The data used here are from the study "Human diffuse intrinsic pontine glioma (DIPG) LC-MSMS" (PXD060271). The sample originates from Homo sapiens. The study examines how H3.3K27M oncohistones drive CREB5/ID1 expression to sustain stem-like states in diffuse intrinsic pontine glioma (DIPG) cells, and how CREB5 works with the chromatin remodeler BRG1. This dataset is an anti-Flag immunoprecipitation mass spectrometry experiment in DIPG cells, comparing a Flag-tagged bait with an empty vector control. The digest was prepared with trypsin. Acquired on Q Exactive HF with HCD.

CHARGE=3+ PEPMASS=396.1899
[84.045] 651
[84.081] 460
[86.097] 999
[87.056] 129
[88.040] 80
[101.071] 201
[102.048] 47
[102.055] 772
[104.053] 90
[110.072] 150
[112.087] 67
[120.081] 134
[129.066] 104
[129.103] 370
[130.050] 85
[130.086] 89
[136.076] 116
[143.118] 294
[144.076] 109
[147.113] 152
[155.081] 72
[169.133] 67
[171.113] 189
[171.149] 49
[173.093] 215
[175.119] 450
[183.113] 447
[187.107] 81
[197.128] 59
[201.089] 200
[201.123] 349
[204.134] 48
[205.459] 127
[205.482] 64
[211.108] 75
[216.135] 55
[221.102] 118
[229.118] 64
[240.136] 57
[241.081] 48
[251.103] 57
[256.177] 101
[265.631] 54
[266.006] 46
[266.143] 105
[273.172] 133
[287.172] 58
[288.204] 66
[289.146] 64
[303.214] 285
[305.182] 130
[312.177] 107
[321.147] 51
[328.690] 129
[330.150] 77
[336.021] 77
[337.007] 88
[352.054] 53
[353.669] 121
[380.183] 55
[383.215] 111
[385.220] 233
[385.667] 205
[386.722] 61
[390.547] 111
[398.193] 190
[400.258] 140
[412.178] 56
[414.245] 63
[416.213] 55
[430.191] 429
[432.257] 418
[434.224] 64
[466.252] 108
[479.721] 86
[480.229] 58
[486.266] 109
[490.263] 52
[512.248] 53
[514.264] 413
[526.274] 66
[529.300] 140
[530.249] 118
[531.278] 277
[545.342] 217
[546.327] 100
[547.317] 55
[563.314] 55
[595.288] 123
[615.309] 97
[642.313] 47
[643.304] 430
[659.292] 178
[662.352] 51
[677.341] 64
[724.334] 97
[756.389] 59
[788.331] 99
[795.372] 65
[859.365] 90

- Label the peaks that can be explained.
  175.119: y1
312.177: y2
383.215: y3
530.249: y4
265.631: y4^2
659.292: y5
330.150: y5^2
788.331: y6
859.365: y7
430.191: y7^2
479.721: y8^2
229.118: b2
466.252: y4-CH4SO
321.147: y5-H2O^2
724.334: y6-CH4SO
385.667: y6-H2O^2
795.372: y7-CH4SO
398.193: y7-CH4SO^2
211.108: b2-H2O
102.055: a1
201.123: a2
84.045: Imm-E-H2O
104.053: Imm-M
110.072: Imm-H
112.087: Imm-R-NH3

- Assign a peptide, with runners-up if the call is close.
  EVVAEEM[Oxidation]AHR
Confidence in the match: confident, 99%

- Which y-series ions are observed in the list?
  y1, y2, y3, y4, y5, y6, y7 and y8.